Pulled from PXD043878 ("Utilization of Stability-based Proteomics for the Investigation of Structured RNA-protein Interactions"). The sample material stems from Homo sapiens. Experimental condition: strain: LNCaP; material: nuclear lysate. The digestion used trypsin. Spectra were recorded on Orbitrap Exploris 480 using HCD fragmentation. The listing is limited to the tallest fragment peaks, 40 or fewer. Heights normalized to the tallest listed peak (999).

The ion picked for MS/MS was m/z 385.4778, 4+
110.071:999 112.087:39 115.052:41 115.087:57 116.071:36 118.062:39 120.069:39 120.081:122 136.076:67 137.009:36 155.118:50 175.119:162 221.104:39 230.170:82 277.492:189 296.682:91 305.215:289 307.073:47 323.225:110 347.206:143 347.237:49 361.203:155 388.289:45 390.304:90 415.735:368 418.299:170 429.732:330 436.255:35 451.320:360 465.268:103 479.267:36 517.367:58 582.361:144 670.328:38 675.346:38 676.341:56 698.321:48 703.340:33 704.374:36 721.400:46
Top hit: (+304.21)-MREHVMK(+304.21)
Chance of being right: 99%
Alternatives: none
Mods: a TMTpro tag on the N-terminus and a TMTpro tag on K7
Elemental formula: C54[13C]14H117N15[15N]4O16S2
Calculated monoisotopic mass: 1537.8718 Da
Explained intensity: 54%
Backbone bonds with an ion: 6 of 6
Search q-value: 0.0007
Protein match: Nucleobindin-1 (NUCB1, Q02818)
Protein positions: 296-302
Order not fixed by the main ion series: none
Explained peaks: [(451.320, "y1"), (582.361, "y2"), (436.255, "b1"), (296.682, "b2^2"), (721.400, "b3"), (361.203, "b3^2"), (429.732, "b4^2"), (479.267, "b5^2"), (465.268, "y5-H2O^2"), (704.374, "b3-NH3"), (110.071, "imm(H)"), (112.087, "imm(R-NH3)"), (305.215, "whole tag")]